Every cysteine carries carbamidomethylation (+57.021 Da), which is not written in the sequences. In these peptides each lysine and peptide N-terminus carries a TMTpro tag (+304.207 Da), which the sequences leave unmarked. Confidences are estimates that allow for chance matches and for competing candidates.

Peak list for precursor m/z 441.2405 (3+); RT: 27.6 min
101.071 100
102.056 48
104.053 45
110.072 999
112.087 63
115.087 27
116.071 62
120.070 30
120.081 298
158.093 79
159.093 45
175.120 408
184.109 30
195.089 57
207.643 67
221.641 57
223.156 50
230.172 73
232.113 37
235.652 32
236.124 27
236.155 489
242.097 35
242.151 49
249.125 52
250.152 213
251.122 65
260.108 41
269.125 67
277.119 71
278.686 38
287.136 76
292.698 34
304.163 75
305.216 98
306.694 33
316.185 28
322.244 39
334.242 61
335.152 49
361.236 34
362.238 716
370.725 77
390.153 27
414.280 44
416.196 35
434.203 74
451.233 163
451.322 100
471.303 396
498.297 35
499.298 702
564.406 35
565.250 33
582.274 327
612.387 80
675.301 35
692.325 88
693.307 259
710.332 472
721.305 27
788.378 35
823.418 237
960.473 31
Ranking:
* GHIQMFER	99%
PTMs: only the fixed ones; Calculated mass: 1320.6933 Da; Error: +4.8 ppm; Intensity explained: 78%; Backbone bonds with an ion: 7 of 7; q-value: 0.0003; From protein: Nicotinamide/nicotinic acid mononucleotide adenylyltransferase 2 (Nmnat2, Q8BNJ3); Residues: 23-30; Species: Mus musculus; Measured neutral mass: 1320.700 Da
Fragment assignments:
101.071 100 imm. Q
102.056 48 imm. E
104.053 45 imm. M
110.072 999 imm. H
112.087 63 imm. R-NH3
115.087 27 unknown
116.071 62 unknown
120.070 30 unknown
120.081 298 imm. F
158.093 79 y1-NH3
159.093 45 unknown
175.120 408 y1
184.109 30 unknown
195.089 57 unknown
207.643 67 unknown
221.641 57 unknown
223.156 50 unknown
230.172 73 unknown
232.113 37 internal-QM-CO
235.652 32 unknown
236.124 27 unknown
236.155 489 unknown
242.097 35 unknown
242.151 49 internal-IQ
249.125 52 internal-FE-CO
250.152 213 b2^2
251.122 65 unknown
260.108 41 internal-QM
269.125 67 unknown
277.119 71 internal-FE
278.686 38 unknown
287.136 76 y2-NH3
292.698 34 unknown
304.163 75 y2
305.216 98 cleaved tag
306.694 33 b3^2
316.185 28 unknown
322.244 39 unknown
334.242 61 a1
335.152 49 unknown
361.236 34 unknown
362.238 716 b1
370.725 77 b4^2
390.153 27 unknown
414.280 44 unknown
416.196 35 unknown
434.203 74 y3-NH3
451.233 163 y3
451.322 100 unknown
471.303 396 a2
498.297 35 unknown
499.298 702 b2
564.406 35 unknown
565.250 33 y4-NH3
582.274 327 y4
612.387 80 b3
675.301 35 unknown
692.325 88 y5-H2O
693.307 259 y5-NH3
710.332 472 y5
721.305 27 unknown
788.378 35 unknown
823.418 237 y6
960.473 31 y7

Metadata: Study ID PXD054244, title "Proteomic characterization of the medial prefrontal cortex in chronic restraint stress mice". The sample was taken from Mus musculus. Sample details: material: medial prefrontal cortex. The protease here was trypsin. The experiment used Orbitrap Fusion Lumos as its mass spectrometer.